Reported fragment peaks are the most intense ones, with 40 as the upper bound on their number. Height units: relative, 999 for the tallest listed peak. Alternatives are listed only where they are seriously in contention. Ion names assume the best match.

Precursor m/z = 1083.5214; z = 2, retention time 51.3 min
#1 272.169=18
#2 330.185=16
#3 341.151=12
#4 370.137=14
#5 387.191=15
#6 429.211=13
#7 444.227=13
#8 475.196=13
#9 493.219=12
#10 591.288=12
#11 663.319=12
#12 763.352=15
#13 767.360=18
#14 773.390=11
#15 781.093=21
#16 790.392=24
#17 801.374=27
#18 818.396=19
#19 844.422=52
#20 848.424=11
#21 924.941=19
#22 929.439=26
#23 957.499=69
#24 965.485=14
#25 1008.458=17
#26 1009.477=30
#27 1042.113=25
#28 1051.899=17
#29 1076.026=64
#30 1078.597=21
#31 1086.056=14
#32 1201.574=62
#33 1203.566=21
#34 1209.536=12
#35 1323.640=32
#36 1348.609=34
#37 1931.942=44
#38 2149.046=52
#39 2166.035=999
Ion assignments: 272.169 y2 +PR, 387.191 y3 +D, 444.227 y4 +G, 844.422 y8, 957.499 y9 +I, 1201.574 y11 +N[+0.9840]E, 924.941 y17++, 591.288 b6, 818.396 b8 +NL, 965.485 b9 +F, 1209.536 b11 +N[+0.9840]E, 801.374 b8-NH3, 2166.035 parent
Top hit: FAVDASNLFN[+0.9840]EIGLTEGDPR, probability 85%
Modified residues: deamidation on N10
Molecular formula: C95H144N24O34
Intensity explained: 69%
Bond coverage: 9 of 19
Precursor neutral mass: 2165.028 Da
Order taken from the database: F1-V3, D4-S6, N7-L8, N10-E11, G13-E16, P19-R20

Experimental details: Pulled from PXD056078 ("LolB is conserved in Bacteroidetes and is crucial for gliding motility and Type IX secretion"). Derived from Flavobacterium johnsoniae. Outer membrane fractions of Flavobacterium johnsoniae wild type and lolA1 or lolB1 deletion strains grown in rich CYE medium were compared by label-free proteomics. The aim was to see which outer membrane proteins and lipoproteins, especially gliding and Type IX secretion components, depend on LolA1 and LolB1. Peptides were produced with trypsin as the protease. Which instrument? timsTOF Pro.